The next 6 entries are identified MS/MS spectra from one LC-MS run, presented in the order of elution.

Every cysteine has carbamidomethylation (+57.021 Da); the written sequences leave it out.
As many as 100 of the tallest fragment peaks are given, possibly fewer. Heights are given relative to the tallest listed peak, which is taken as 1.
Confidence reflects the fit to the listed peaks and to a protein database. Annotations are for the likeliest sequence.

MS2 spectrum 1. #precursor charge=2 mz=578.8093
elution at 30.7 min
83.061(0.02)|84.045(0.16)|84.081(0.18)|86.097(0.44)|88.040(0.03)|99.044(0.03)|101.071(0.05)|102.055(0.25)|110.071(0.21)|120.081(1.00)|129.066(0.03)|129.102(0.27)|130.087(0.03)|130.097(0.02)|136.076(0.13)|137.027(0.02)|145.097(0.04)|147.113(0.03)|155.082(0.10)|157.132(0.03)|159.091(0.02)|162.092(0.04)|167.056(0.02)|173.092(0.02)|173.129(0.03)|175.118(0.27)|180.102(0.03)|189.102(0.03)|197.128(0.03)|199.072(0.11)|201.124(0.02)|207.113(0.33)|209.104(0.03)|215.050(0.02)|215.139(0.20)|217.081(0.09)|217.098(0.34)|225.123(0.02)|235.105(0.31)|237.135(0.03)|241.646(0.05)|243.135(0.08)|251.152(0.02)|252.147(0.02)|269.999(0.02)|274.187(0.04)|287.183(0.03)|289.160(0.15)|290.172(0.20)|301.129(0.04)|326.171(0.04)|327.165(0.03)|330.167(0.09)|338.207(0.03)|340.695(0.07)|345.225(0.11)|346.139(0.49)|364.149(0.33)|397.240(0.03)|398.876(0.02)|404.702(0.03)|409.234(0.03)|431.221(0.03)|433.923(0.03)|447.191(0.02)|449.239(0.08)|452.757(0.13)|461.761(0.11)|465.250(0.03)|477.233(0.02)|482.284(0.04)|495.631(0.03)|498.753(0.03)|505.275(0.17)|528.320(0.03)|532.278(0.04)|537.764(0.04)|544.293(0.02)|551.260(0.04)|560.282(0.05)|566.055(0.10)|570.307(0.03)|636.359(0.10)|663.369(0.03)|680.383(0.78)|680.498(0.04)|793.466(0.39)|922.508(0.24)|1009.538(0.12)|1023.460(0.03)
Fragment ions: y1 +R (175.118), y2 +V (274.187), y3 +A (345.225), y4 +H (482.284), y5^2 +P (290.172), y6 +T (680.383), y6^2 (340.695), y7 +I (793.466), y7^2 (397.240), y8 +E (922.508), y8^2 (461.761), y9 +S (1009.538), y9^2 (505.275), b2 +FS (235.105), b3 +E (364.149), b4 +I (477.233), y4-NH3 (465.250), y8-H2O^2 (452.757), b2-H2O (217.098), b3-H2O (346.139), a2 (207.113), a4 (449.239), IT-H2O internal (197.128), SE-H2O internal (199.072), HA internal (209.104), IT internal (215.139), SE internal (217.081), EI-H2O internal (225.123), EI internal (243.135), SEI internal (330.167), imm(E-H2O) (84.045), imm(L/I) (86.097), imm(E) (102.055), imm(H) (110.071), imm(F) (120.081)
Proposed peptides: {"FSEITPHAVR": "99%"}
Mods: none
Precursor mass error: +0.3 ppm
Protein's organism: Homo sapiens
Precursor neutral mass: 1155.604 Da
Residues the ladder does not order: none

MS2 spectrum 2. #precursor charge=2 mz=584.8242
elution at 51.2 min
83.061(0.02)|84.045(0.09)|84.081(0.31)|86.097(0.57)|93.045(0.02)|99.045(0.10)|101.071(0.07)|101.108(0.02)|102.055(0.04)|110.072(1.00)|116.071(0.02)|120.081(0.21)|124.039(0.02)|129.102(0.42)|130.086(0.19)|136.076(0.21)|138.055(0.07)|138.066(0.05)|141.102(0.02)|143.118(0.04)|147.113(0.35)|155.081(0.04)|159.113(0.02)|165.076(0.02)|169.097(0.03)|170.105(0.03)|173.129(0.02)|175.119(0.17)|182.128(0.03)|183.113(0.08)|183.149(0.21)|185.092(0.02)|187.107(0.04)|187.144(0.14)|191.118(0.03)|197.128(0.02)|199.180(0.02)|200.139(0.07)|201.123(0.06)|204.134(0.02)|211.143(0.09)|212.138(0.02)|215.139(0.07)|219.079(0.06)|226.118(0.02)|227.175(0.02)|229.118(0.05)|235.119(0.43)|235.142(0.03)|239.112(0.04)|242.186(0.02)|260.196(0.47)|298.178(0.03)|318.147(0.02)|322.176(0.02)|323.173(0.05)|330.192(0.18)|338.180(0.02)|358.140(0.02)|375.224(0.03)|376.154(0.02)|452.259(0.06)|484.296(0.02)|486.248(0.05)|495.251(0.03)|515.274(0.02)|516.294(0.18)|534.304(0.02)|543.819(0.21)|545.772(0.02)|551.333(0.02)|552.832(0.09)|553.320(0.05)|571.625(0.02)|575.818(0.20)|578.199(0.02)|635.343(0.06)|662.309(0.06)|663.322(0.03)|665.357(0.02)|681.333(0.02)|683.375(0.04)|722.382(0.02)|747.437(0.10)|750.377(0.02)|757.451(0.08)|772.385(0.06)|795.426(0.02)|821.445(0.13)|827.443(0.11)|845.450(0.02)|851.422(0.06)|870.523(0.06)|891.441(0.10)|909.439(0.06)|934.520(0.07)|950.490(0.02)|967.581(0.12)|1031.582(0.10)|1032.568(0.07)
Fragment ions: y1 +K (147.113), y2 +L (260.196), y3 +D (375.224), y5 +M(ox)L (635.343), y7 +SV (821.445), y8 +L (934.520), y9 +P (1031.582), y9^2 (516.294), b2 +HP (235.119), b5 +LSV (534.304), b6 +M(ox) (681.333), y1-H2O (129.102), y1-NH3 (130.086), y2-H2O (242.186), y9-CH4SO (967.581), y9-CH4SO^2 (484.296), b3-H2O (330.192), b6-H2O (663.322), b8-CH4SO (845.450), b8-H2O (891.441), prec-H2O^2 (575.818), SV-CO internal (159.113), SV-H2O internal (169.097), LS-CO internal (173.129), LS-H2O internal (183.113), PL-CO internal (183.149), SV internal (187.107), LS internal (201.123), PL internal (211.143), LD internal (229.118), PLS internal (298.178), M(ox)LD internal (376.154), imm(K-NH3) (84.081), imm(L/I) (86.097), imm(K) (101.108), imm(H) (110.072)
Proposed peptides: {"HPLSVM(ox)LDLK": "99%"}
Mods: oxidation on M6
Precursor mass error: +1.4 ppm
Protein's organism: Homo sapiens
Precursor neutral mass: 1167.634 Da
Residues the ladder does not order: S4-V5

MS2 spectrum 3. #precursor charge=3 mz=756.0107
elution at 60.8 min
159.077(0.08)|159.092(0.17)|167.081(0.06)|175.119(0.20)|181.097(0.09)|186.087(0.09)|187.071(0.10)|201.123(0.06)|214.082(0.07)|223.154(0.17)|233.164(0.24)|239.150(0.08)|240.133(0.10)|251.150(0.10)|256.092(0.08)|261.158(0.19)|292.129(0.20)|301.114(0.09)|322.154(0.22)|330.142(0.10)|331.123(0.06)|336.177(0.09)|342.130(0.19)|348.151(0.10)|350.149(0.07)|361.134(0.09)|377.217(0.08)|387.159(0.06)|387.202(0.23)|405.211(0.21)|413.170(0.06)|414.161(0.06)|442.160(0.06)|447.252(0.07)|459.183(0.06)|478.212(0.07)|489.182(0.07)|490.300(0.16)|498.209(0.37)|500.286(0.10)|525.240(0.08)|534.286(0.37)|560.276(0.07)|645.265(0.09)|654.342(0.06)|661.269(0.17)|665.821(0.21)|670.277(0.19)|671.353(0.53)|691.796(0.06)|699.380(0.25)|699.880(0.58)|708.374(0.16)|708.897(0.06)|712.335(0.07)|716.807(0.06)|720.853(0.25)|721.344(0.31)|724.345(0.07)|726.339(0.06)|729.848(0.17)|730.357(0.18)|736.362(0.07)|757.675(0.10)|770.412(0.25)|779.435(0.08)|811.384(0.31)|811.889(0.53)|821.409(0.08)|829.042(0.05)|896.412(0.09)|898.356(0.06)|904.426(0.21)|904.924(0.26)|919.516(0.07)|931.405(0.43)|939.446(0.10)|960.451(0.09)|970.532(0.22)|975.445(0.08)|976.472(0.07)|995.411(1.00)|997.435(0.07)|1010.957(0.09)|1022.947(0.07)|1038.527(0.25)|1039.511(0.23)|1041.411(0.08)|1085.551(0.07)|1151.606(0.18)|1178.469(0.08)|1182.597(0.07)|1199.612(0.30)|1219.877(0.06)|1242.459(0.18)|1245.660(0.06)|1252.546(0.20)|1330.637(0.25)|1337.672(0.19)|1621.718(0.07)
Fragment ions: y4 (447.252), y5 +S (534.286), y6 +H (671.353), y6^2 (336.177), y7 +V (770.412), y9 +SL (970.532), y10 +D (1085.551), y11 +N (1199.612), y12 +M (1330.637), y12^2 (665.821), y13^2 +Q (729.848), y14^2 +Y (811.384), y15^2 +W (904.426), b2 +AS (159.077), b4 +N(deam)G (331.123), b5 +Q (459.183), b6 +W (645.265), y13-H2O^2 (720.853), y13-NH3^2 (721.344), b3-H2O (256.092), b5-NH3 (442.160), N(deam)GQ internal (301.114), imm(W) (159.092), y13^2 isotope (730.357), y14^2 isotope (811.889), y15^2 isotope (904.924)
Proposed peptides: {"ASN(deam)GQWYQMNDSLVHSSNVK": "95%"}
Mods: deamidation on N3
Precursor mass error: -0.8 ppm
Protein's organism: Homo sapiens
Precursor neutral mass: 2265.010 Da
Residues the ladder does not order: A1-S2, N3-G4, S12-L13, S17-K20

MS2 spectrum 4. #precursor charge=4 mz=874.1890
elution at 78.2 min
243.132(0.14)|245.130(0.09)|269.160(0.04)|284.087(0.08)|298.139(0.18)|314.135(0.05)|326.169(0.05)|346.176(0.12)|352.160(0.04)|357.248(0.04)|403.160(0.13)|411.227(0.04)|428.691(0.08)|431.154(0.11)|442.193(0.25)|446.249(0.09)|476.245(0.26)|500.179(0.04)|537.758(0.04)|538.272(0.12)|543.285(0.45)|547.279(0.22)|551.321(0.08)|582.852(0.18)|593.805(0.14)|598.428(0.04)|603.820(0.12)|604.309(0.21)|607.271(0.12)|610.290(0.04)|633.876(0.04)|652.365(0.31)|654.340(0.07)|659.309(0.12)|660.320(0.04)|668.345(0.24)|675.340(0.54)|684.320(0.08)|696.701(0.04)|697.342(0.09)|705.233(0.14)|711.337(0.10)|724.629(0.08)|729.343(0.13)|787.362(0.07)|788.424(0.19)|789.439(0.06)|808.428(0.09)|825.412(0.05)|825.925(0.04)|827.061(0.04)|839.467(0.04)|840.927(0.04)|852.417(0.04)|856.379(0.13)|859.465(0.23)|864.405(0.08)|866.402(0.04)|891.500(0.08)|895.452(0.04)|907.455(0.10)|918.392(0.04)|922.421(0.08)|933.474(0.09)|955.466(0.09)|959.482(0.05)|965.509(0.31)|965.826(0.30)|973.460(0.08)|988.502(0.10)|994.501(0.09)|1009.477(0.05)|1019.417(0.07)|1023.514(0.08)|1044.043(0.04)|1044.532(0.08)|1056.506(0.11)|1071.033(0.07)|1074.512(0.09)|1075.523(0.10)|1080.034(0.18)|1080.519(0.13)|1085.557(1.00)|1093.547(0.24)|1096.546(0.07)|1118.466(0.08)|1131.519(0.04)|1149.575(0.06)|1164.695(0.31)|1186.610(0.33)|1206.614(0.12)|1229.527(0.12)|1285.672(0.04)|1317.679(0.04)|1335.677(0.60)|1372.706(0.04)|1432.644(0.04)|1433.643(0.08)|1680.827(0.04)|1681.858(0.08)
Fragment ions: y5 (476.245), y6 +Q (604.309), y7 +A (675.340), y8 +I (788.424), y9 +A (859.465), y10 +E (988.502), y11 +P (1085.557), y11^2 (543.285), y12 +T (1186.610), y12^2 (593.805), y13 +V (1285.672), y14 +S (1372.706), y18^2 (907.455), y21^2 +PFT (1080.034), b6 (652.365), b9 +PAA (891.500), b9^2 (446.249), b11 +SD (1093.547), b11^2 (547.279), b12^2 +L (603.820), b13 +E (1335.677), b13^2 (668.345), b16^2 +PFT (840.927), y21-H2O^2 (1071.033), b11-H2O^2 (538.272), b13-H2O (1317.679), LE internal (243.132), PF internal (245.130), EPA internal (298.139), PTD internal (314.135), PVE internal (326.169), PFT internal (346.176), PTDQ internal (442.193), PKPVE internal (551.321)
Proposed peptides: {"TPKPVEPAASDLEPFTPTDQSVTPEAIAQGGQSK": "90%"}
Mods: none
Precursor mass error: +0.2 ppm
Protein's organism: Homo sapiens
Precursor neutral mass: 3492.727 Da
Residues the ladder does not order: T1-E6, P7-A9, S10-D11, P14-T16, P17-Q20, G30-K34

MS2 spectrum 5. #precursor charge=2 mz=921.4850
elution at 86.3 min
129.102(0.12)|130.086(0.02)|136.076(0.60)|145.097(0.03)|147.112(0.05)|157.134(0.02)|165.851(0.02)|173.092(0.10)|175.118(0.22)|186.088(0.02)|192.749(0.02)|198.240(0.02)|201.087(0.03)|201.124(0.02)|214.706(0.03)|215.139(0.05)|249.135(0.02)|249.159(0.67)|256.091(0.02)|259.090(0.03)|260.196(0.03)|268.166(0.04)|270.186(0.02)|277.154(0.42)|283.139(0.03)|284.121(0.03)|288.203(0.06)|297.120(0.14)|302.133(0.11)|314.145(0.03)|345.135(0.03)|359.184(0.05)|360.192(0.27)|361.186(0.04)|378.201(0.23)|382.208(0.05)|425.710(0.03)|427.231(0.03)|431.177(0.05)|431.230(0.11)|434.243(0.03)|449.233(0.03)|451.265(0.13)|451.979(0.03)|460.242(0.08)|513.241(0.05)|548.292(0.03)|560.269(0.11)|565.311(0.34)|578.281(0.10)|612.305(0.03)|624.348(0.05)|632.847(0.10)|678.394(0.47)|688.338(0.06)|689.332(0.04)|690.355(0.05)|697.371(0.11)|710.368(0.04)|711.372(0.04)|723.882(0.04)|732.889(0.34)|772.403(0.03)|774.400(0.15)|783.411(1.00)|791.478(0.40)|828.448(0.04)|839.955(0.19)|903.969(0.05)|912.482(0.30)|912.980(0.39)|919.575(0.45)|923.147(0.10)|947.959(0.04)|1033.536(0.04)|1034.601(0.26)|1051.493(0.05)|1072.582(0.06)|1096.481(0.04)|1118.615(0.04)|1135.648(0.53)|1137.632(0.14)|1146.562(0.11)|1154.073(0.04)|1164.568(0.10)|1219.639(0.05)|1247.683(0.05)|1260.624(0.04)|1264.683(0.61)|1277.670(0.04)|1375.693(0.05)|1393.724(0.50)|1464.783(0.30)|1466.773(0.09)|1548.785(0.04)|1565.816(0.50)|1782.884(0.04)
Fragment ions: y1 +R (175.118), y2 +L (288.203), y3 +Y (451.265), y4 +N (565.311), y5 +I (678.394), y6 +I (791.478), y7 +K (919.575), y8 +D (1034.601), y9 +T (1135.648), y10 +E (1264.683), y10^2 (632.847), y11 +E (1393.724), y11^2 (697.371), y12 +A (1464.783), y12^2 (732.889), y13 +T (1565.816), y13^2 (783.411), y14^2 +L (839.955), b2 +YL (277.154), b3 +T (378.201), b4 +A (449.233), b5 +E (578.281), b9 (1051.493), b10 +I (1164.568), b11 +I (1277.670), y3-NH3 (434.243), y9-NH3 (1118.615), y12-H2O^2 (723.882), y13-NH3 (1548.785), y13-H2O^2 (774.400), b3-H2O (360.192), b4-H2O (431.230), b5-H2O (560.269), b10-H2O (1146.562), b11-NH3 (1260.624), a2 (249.159), prec-H2O^2 (912.482), prec-NH3^2 (912.980), TA-CO internal (145.097), TA internal (173.092), AE internal (201.087), LT internal (215.139), EE internal (259.090), TAE internal (302.133), TAEE internal (431.177), imm(Y) (136.076)
Proposed peptides: {"YLTAEETDKIINYLR": "99%"}
Mods: none
Precursor mass error: -0.9 ppm
Protein's organism: Homo sapiens
Precursor neutral mass: 1840.955 Da
Residues the ladder does not order: none

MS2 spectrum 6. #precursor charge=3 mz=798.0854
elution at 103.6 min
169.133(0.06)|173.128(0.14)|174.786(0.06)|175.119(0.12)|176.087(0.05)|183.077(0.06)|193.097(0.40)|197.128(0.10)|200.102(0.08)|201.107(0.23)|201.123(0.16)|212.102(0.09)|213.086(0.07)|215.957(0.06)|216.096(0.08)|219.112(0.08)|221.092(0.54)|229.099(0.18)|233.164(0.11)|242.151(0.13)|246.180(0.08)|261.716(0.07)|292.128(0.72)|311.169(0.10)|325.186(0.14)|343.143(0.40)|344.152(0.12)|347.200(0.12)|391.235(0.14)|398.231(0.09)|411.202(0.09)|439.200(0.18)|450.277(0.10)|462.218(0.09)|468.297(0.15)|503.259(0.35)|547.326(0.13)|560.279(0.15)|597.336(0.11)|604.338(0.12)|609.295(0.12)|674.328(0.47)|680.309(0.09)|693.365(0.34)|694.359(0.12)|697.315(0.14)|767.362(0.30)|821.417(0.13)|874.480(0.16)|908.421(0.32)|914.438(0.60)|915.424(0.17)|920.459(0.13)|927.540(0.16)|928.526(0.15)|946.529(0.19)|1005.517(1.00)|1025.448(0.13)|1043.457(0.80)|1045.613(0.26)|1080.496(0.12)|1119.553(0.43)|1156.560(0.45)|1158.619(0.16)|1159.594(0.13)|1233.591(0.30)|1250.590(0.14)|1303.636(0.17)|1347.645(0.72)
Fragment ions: y1 +R (175.119), y6 (693.365), y7 +Q (821.417), y9 +PS (1005.517), y9^2 (503.259), y10 +N (1119.553), y10^2 (560.279), y11 +M (1250.590), y12 +P (1347.645), y12^2 (674.328), b2 +QS (216.096), b10 (946.529), b11 +V (1045.613), b3-H2O (311.169), b10-H2O (928.526), PMN internal (343.143), PPPV internal (391.235), PPPVGV internal (547.326)
Proposed peptides: {"QSLLGPPPVGVPMNPSQFNLSGR": "90%"}
Mods: none
Precursor mass error: -1.1 ppm
Protein's organism: Homo sapiens
Precursor neutral mass: 2391.234 Da
Residues the ladder does not order: Q1-S2, L3-G10, P15-S16, F18-G22

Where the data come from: Species of origin: Homo sapiens. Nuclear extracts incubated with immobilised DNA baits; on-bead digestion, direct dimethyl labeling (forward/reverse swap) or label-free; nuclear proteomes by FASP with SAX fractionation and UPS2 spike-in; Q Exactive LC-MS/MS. Experimental condition: method: label-free. The enzyme used for digestion was trypsin. MS/MS fragmentation: HCD.